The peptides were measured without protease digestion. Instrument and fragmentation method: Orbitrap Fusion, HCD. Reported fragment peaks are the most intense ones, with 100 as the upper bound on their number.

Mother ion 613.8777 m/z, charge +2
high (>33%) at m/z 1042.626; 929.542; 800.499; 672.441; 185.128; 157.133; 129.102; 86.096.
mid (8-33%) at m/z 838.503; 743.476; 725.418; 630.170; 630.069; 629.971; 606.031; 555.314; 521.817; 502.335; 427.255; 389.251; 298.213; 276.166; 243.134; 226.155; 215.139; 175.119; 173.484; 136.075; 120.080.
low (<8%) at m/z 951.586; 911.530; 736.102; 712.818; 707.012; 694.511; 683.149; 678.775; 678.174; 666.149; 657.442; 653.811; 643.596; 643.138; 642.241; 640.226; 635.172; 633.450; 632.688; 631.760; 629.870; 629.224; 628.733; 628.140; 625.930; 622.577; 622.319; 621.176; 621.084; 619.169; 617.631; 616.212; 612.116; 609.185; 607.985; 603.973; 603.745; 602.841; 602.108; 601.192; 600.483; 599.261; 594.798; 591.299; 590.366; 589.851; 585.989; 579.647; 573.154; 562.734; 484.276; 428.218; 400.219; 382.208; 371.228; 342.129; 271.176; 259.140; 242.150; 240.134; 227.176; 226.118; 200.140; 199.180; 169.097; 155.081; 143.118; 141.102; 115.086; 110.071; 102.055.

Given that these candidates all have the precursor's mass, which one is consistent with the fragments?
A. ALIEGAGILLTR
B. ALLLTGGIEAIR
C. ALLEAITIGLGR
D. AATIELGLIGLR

(A)

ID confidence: 0.99
Peaks accounted for: L/I immonium (86.096), E immonium (102.055), a2 (157.133), y1 (175.119), b2 (185.128), internal LI-CO (199.180), internal LT (215.139), internal LI (227.176), internal AGI (242.150), internal IE (243.134), y2-NH3 (259.140), y2 (276.166), b3 (298.213), y3 (389.251), b4 (427.255), b5 (484.276), y4 (502.335), y10^2+ (521.817), b6 (555.314), y6 (672.441), b8 (725.418), y7 (743.476), y8 (800.499), b9 (838.503), y9-H2O (911.530), y9 (929.542), b10 (951.586), y10 (1042.626)